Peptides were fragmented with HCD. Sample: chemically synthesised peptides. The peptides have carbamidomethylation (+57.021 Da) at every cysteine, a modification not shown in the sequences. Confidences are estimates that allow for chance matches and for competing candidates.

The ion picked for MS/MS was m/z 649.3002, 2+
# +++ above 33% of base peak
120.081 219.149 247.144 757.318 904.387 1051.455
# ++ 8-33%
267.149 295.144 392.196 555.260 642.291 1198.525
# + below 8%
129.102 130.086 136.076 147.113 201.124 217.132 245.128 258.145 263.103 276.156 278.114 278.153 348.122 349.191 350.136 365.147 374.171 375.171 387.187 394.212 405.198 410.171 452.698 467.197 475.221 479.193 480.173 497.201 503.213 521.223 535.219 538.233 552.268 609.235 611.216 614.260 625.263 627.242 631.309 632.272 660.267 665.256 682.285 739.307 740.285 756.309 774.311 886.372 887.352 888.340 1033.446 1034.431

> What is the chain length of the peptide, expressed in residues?
The peptide is 10 residues long.

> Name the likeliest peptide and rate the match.
VFFFDSYNMK
Confidence: almost certain

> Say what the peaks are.
120.08 imm F
129.10 y1-H2O
130.09 y1-NH3
136.08 imm Y
147.11 y1
219.15 a2
247.14 b2
263.10 int(FD)
267.15 int(FF-CO)
278.11 int(YN)
278.15 y2
295.14 int(FF)
350.14 int(FDS)
365.15 int(SYN)
375.17 y3-NH3
392.20 y3
394.21 b3
410.17 int(FFD)
452.70 y7++
480.17 int(DSYN)
497.20 int(FFDS)
538.23 y4-NH3
555.26 y4
625.26 y5-NH3
642.29 y5
739.31 y6-H2O
740.29 y6-NH3
757.32 y6
886.37 y7-H2O
904.39 y7
1033.45 y8-H2O
1034.43 y8-NH3
1051.46 y8
1198.53 y9

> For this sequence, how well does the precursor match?
The error is +0.7 ppm relative to the theoretical m/z of 649.2997.

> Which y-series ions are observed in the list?
y1, y2, y3, y4, y5, y6, y7, y8 and y9.

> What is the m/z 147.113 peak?
Peak at m/z 147.113, assigned y1: the last residue (K), charge 1+.

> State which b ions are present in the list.
b2 and b3.